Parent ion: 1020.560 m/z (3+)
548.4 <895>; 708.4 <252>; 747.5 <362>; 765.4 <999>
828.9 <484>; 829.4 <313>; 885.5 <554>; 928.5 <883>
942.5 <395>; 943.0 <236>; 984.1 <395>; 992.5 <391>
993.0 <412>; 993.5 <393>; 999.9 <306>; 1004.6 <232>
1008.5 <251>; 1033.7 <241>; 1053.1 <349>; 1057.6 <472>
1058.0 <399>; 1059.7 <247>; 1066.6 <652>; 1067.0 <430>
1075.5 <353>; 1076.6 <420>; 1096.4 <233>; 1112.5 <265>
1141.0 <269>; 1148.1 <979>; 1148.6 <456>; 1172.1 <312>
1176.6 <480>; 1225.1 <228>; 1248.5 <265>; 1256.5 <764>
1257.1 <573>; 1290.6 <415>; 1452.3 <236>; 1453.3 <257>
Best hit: [+304.2071]-TDK[+304.2071]ELAVQYLNTFYGC[+57.0215]PK[+304.2071]
Certainty: secure
Runners-up: none in contention
Mods: a TMTpro tag on the N-terminus, a TMTpro tag on K3, carbamidomethylation on C16 and a TMTpro tag on K18
Calculated mass: 3058.6619 Da
Cleavages seen: 8 of 17
Protein match: 72 kDa type IV collagenase (MMP2, H9Z1R6)
Location: 45-62
Species: Macaca mulatta
Order not shown by the fragments: T1-Y9, P17-K18
Interpreted peaks:
- 548.4: y2
- 708.4: y3
- 747.5: b8²⁺ or y4-H2O
- 765.4: y4
- 828.9: b9²⁺
- 885.5: b10²⁺ or y17³⁺
- 928.5: y5
- 942.5: b11²⁺
- 993.0: b12²⁺
- 1057.6: y6-H2O or b13-H2O²⁺
- 1066.6: b13²⁺
- 1075.5: y6
- 1148.1: b14²⁺
- 1176.6: y7
- 1256.5: b16²⁺
- 1290.6: y8

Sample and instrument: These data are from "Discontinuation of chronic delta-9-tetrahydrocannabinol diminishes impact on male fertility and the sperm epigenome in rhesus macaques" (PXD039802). The origin of the sample is Macaca mulatta. The sample: run type: fraction series; material: seminal fluid; mixed conditions: pre-THC, moderate THC, heavy THC and post-discontinuation samples plus pooled reference. The protease here was trypsin. Spectrometer: Orbitrap Fusion. MS2 resolution: low (0.5 m/z tolerance).